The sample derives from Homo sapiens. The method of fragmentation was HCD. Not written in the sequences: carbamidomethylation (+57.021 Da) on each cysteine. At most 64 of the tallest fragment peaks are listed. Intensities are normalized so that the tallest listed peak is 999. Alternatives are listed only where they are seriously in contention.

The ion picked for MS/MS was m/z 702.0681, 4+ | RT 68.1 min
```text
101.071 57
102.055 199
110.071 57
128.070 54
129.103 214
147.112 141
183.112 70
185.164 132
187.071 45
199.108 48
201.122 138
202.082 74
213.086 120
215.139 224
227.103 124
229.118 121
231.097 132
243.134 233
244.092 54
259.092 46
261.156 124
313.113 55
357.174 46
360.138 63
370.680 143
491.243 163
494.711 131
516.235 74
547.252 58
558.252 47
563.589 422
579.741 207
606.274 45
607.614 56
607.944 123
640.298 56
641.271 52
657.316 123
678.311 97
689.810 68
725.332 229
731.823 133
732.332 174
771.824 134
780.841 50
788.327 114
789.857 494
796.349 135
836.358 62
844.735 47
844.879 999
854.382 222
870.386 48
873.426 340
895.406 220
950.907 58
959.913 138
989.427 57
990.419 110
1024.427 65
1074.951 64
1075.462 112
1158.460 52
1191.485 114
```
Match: LDQSNVTEETPEGEEHHPVADTENK
Estimated confidence: 99%
PTMs: none; Mass error: +2.1 ppm; Explained intensity: 58%; Backbone bonds with an ion: 15 of 24; Protein: SERPINE1 mRNA-binding protein 1 (SERBP1, Q8NC51); Residues: 249-273; Protein's organism: Homo sapiens; Residues whose order the peaks leave open: L1-D2, S4-N5, G13-H17, P18-A20, T22-E23
Ions assigned: y_15(2+) at 844.879; y_15(3+) at 563.589; y_8 at 873.426; y_16(2+) at 895.406; y_1-H2O at 129.103; immonium E at 102.055; y_4 at 491.243; y_1 at 147.112; y_17(2+) at 959.913; a_2 at 201.122; y_14(2+) at 796.349; y_13(2+) at 731.823; internal TE at 231.097; internal PE at 227.103; y_2 at 261.156; b_6 at 657.316; b_2 at 229.118; internal TE-H2O at 213.086; y_19(2+)+i at 1075.462; internal SN at 202.082; y_18(2+) at 1024.427; y_19(2+) at 1074.951; internal TEE at 360.138; y_15-NH3(2+) at 836.358; y_17-H2O(2+) at 950.907; immonium Q at 101.071; immonium H at 110.071; b_6-NH3 at 640.298; internal DQ at 244.092; b_8-NH3 at 870.386; internal TP at 199.108; b_5 at 558.252; b_3 at 357.174; internal EE at 259.092; y_5 at 606.274; internal EG at 187.071